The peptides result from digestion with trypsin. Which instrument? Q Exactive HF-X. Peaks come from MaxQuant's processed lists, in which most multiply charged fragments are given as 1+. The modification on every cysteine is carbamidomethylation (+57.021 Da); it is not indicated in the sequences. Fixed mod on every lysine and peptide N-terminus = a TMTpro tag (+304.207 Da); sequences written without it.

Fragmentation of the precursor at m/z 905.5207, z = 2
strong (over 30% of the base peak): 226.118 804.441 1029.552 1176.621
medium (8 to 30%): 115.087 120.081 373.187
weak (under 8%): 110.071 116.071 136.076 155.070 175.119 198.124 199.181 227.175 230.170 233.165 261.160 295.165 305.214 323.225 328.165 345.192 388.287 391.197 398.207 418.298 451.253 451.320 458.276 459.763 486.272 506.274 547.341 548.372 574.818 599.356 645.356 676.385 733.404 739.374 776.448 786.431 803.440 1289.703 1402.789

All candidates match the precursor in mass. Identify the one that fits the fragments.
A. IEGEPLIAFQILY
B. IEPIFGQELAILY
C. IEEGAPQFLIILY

C, that is, IEEGAPQFLIILY. The b and y ions that match come to 5 for A, 4 for B and 10 for C.

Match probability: 0.99
Ion assignments: immonium F = 120.081; immonium Y = 136.076; internal PQ-28 = 198.124; internal LI-28 = 199.181; internal PQ = 226.118; internal LI = 227.175; internal FL-28 = 233.165; internal FL = 261.160; y2 = 295.165; intact tag = 305.214; internal PQF = 373.187; b1 = 418.298; internal PQFL = 486.272; b2 = 547.341; internal PQFLI = 599.356; b3 = 676.385; b4 = 733.404; a5 = 776.448; b5-18 = 786.431; b5 = 804.441; b7 = 1029.552; b8 = 1176.621; b9 = 1289.703; b10 = 1402.789